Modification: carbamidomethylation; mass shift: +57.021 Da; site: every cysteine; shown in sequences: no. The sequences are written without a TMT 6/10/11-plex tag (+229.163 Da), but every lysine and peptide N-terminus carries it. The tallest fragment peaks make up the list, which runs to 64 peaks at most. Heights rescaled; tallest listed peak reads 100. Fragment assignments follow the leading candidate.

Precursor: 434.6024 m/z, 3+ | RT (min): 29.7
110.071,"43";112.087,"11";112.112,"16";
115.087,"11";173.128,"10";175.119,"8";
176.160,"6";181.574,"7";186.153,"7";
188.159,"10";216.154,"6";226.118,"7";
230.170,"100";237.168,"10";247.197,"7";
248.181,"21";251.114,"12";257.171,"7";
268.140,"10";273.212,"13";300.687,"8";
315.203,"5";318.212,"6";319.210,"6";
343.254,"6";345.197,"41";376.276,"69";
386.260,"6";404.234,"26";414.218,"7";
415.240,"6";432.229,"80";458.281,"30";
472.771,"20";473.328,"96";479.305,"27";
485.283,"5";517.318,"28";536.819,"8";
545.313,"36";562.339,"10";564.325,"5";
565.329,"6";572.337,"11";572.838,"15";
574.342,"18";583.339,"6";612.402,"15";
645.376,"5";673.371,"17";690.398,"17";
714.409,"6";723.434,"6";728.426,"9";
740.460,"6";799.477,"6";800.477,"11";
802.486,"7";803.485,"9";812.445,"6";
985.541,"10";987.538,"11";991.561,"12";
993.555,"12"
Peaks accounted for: y1 +K 376.28, y2 +P 473.33, y2²⁺ 237.17, y6²⁺ 479.31, b1 +D 345.20, b2 +S 432.23, b3 +I 545.31, b4 +Q 673.37, b5²⁺ +R 415.24, y3-NH3 612.40, y4-NH3 740.46, b2-H2O 414.22, b5-NH3 812.45, a2 404.23, a3 517.32, a4 645.38, int SIQR 485.28, immonium R-NH3 112.09, whole tag 230.17
Ranked matches:
1) DSIQRPK | very strong, 99%
Modifications: only the fixed ones | Calculated monoisotopic mass: 1300.7869 Da | Matched intensity: 55% | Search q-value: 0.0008 | Protein match: 480-kDa ankyrinG (Ank3, W6PPR4) | Residues: 3213-3219 | Species: Mus musculus | Precursor neutral mass: 1300.785 Da | Order not fixed by the main ion series: none

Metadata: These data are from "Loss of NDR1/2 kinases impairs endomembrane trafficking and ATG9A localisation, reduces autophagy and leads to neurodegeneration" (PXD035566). This one is from Mus musculus. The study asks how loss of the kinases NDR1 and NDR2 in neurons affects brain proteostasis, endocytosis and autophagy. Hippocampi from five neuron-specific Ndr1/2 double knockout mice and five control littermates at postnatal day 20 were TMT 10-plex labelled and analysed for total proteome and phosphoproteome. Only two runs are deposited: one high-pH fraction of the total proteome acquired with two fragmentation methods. The sample: strain: C57BL/6J background; material: hippocampus; time: postnatal day 20; extract: total proteome (phospho-enrichment flow-through), high-pH reversed-phase fraction; tmt mix: 5 control and 5 Ndr1/2 double knockout hippocampi; fraction: high-pH fraction 4. Cleaved with trypsin. Tandem mass spectra were obtained on Orbitrap Eclipse by means of HCD fragmentation.